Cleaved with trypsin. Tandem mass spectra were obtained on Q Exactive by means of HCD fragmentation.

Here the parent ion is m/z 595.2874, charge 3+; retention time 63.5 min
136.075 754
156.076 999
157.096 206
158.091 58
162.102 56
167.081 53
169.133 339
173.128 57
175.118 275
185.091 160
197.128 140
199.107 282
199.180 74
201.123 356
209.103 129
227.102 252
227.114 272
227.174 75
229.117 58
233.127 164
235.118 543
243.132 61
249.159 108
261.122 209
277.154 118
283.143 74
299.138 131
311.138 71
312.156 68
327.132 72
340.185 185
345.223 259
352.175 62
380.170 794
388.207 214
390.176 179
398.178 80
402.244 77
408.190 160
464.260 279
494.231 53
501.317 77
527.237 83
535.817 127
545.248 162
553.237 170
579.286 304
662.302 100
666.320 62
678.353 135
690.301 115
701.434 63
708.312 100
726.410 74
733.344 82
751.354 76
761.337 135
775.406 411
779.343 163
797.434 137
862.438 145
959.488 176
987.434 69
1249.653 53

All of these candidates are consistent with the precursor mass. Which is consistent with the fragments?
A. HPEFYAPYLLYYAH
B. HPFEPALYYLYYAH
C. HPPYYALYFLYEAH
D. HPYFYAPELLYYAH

Pick D, HPYFYAPELLYYAH. b and y ion matches: 6 for A, 6 for B, 3 for C and 10 for D.

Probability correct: 0.99
Annotated peaks: 136.075 (immonium Y); 156.076 (y1); 199.107 (internal PE-CO); 199.180 (internal LL-CO); 209.103 (y2-H2O); 227.102 (internal PE); 227.114 (y2); 227.174 (internal LL); 233.127 (internal PY-CO); 235.118 (b2); 243.132 (internal EL); 249.159 (internal LY-CO); 261.122 (internal PY); 277.154 (internal LY); 283.143 (internal YF-CO); 299.138 (internal YY-CO); 311.138 (internal YF); 327.132 (internal YY); 340.185 (internal PEL); 380.170 (b3-H2O); 390.176 (y3); 398.178 (b3); 408.190 (internal PYF); 527.237 (b4-H2O); 545.248 (b4); 553.237 (y4); 666.320 (y5); 690.301 (b5-H2O); 708.312 (b5); 751.354 (a6); 761.337 (b6-H2O); 779.343 (b6); 987.434 (b8-H2O)